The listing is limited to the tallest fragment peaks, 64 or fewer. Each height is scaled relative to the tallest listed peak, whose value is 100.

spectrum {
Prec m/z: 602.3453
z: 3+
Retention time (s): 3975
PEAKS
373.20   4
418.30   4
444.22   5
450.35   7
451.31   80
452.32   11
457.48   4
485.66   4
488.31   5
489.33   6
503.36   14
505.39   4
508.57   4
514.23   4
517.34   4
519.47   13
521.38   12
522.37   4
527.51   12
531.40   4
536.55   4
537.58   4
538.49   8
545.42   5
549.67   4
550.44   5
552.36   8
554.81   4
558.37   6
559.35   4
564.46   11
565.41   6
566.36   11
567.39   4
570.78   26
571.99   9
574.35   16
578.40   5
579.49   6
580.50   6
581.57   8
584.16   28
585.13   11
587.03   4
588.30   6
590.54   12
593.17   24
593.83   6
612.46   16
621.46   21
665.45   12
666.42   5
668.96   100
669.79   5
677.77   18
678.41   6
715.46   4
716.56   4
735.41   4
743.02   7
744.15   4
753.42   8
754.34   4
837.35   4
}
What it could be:
  [+304.2071]-EDSEYLVTLK[+304.2071] | 95%
Modifications: a TMTpro tag on the N-terminus and a TMTpro tag on K10
Calculated monoisotopic mass: 1804.0115 Da
Error: +1.4 ppm
Bonds covered: 3 of 9
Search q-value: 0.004
From protein: Microtubule cross-linking factor 1 (MTCL1, Q9Y4B5)
Organism: Homo sapiens
Assignments:
451.31	y1
452.32	y1 M+1
564.46	y2
570.78	b7(2+)
612.46	b8-H2O(2+)
621.46	b8(2+)
665.45	y3
666.42	y3 M+1
668.96	b9-H2O(2+)

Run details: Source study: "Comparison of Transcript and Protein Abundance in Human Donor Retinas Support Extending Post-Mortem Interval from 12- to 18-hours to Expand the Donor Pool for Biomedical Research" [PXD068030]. Taxon: Homo sapiens. Proteolysis: trypsin. How were the spectra acquired? On Orbitrap Eclipse, using CID. Low-resolution MS/MS; allow 0.5 m/z on fragment masses.